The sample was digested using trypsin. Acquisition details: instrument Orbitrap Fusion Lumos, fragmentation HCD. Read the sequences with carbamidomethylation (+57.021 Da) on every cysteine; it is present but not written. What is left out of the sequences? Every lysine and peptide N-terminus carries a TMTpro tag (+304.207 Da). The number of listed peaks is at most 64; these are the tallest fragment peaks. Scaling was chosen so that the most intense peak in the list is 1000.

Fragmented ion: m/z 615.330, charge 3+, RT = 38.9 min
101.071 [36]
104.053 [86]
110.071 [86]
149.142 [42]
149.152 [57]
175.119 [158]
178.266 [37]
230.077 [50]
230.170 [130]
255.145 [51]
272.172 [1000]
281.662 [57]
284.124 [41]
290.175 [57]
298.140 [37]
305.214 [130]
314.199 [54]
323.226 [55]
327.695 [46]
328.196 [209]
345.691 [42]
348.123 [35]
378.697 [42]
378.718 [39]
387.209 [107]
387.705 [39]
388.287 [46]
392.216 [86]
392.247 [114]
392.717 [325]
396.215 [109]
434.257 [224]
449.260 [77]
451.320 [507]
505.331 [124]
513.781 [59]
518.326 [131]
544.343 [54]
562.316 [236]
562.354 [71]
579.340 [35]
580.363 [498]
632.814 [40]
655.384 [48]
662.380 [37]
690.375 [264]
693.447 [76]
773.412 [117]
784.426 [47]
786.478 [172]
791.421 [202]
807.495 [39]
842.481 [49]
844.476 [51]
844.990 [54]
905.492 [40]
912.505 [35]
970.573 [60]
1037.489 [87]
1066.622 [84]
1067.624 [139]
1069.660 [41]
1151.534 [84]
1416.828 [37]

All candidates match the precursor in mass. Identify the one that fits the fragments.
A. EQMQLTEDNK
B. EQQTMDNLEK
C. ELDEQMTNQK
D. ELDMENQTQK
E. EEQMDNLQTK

It's B: EQQTMDNLEK.

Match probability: 0.99
Peak identities:
101.071 immonium Q
104.053 immonium M
305.214 cleaved tag
348.123 internal TMD
434.257 b1
451.320 y1
562.316 b2
562.354 y2-H2O
580.363 y2
662.380 a3
690.375 b3
693.447 y3
773.412 b4-H2O
791.421 b4
807.495 y4
905.492 y5-NH3
1037.489 b6
1151.534 b7